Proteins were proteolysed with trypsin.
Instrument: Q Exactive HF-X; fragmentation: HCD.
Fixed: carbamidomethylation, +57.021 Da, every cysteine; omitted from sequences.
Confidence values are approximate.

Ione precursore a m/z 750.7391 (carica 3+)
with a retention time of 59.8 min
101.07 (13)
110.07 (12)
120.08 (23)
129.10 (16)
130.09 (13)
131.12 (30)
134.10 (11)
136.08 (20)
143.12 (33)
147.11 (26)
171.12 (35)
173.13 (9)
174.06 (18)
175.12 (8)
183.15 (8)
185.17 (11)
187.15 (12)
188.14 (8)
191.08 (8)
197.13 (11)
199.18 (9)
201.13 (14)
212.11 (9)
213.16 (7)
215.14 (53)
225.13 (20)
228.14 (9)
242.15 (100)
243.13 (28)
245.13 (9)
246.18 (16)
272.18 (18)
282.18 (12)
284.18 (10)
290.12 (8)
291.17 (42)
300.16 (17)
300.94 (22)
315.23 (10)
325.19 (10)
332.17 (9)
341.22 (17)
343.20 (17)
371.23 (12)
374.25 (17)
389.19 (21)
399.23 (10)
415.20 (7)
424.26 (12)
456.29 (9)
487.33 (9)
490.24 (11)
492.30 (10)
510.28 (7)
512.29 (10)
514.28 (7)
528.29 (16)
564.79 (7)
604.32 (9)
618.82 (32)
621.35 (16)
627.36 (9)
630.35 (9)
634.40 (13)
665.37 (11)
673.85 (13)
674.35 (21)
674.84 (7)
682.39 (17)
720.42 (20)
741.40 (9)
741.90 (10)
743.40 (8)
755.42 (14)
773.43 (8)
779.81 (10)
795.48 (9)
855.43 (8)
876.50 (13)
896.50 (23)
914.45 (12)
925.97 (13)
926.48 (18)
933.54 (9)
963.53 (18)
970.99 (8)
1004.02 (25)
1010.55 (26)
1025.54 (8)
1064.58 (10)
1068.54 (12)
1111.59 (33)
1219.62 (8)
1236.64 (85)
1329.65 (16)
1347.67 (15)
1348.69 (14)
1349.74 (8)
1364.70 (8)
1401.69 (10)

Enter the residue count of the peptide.
20 residues.

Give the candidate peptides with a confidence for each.
LQVTVMTIQPNDDIGLEVHK [very strong]

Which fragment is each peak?
242.15 -> b2; 1236.64 -> y11; 618.82 -> y11(2+); 147.11 -> y1; 225.13 -> b2-NH3; 341.22 -> b3; 343.20 -> TIQ internal; 682.39 -> y6; 300.16 -> GLE internal; 129.10 -> y1-H2O; 1347.67 -> y12-NH3; 755.42 -> b7-H2O; 130.09 -> y1-NH3; 101.07 -> imm(Q); 673.85 -> y12-H2O(2+); 110.07 -> imm(H); 424.26 -> b4-H2O; 665.37 -> y6-NH3; 284.18 -> y2; 325.19 -> TIQ-H2O internal; 512.29 -> y4; 399.23 -> DIGL internal; 332.17 -> TVM internal; 795.48 -> y7; 855.43 -> y15(2+); 1025.54 -> y9; 1219.62 -> y11-NH3; 1364.70 -> y12; 773.43 -> b7

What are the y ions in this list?
y1, y2, y4, y6, y7, y9, y11, y12 and y15.

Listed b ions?
b2, b3 and b7.